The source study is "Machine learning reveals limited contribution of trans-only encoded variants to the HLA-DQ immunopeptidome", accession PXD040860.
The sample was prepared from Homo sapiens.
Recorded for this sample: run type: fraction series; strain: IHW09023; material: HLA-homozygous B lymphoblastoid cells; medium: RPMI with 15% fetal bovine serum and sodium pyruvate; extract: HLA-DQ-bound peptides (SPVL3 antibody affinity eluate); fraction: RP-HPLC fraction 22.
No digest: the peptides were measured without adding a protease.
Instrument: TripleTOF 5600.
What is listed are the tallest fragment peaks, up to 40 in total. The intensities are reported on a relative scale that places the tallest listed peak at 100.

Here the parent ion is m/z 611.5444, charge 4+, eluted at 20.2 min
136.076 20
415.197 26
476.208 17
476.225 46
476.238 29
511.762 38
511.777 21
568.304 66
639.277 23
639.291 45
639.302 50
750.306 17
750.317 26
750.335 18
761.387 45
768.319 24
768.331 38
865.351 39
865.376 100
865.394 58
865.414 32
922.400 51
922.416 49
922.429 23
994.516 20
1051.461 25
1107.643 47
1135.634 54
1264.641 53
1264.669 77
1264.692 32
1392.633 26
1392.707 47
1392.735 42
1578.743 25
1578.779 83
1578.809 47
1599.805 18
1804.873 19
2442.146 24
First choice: REEPRAPWIEQEGPEYWDR
Match confidence: confident
Other contenders: none
Mods: none
Calculated mass: 2442.1353 Da
Precursor error: +5.4 ppm
Protein: HLA class I histocompatibility antigen, B alpha chain (HLA-B, P01889)
Residues: 68-86
Precursor neutral mass: 2442.148 Da
Stretches of unproven order: R1-E3, P4-W8, W17-R19
Fragment ions: imm Y = 136.076, b3 = 415.197, y3 = 476.225, b8 2+ = 511.762, b9 2+ = 568.304, y4 = 639.291, y5-H2O = 750.317, b12 2+ = 761.387, y5 = 768.331, y6 = 865.376, y7 = 922.400, y8 = 1051.461, b9 = 1135.634, b10 = 1264.641, b11 = 1392.707, b13 = 1578.779, b15 = 1804.873